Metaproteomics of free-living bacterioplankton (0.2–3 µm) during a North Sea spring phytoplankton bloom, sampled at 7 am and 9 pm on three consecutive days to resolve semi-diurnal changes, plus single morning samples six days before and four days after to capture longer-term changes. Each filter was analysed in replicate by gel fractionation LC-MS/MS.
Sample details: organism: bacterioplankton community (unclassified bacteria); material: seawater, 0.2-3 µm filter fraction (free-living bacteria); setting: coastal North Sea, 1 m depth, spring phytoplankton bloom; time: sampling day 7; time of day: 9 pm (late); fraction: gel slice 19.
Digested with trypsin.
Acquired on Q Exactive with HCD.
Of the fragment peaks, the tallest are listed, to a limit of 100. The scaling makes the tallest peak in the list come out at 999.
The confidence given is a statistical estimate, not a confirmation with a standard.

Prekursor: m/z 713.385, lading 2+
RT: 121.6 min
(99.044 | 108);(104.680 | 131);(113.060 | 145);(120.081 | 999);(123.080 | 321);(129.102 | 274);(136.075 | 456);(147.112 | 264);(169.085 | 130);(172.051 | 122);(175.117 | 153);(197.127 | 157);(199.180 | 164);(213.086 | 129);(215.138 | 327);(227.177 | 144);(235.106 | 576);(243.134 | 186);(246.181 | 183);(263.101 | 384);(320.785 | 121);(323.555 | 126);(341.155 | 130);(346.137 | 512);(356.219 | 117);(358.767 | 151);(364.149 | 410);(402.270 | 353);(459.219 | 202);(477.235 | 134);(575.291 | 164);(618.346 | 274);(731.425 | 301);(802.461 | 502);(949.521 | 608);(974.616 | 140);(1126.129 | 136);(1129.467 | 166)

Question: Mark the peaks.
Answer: 147.112: y1, 246.181: y2, 402.270: y4, 618.346: y6, 731.425: y7, 802.461: y8, 949.521: y9, 263.101: b2, 364.149: b3, 477.235: b4, 129.102: y1-H2O, 346.137: b3-H2O, 459.219: b4-H2O, 235.106: a2, 197.127: TL-H2O internal, 215.138: TL internal, 120.081: Imm-F

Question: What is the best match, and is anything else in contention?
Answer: DFTLFALTDGVVK (prob. 0.99)

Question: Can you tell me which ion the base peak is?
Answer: m/z 120.081 is due to Imm-F, that is, the immonium ion of phenylalanine.

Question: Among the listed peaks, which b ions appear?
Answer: b2, b3 and b4.

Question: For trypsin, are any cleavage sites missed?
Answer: It has none.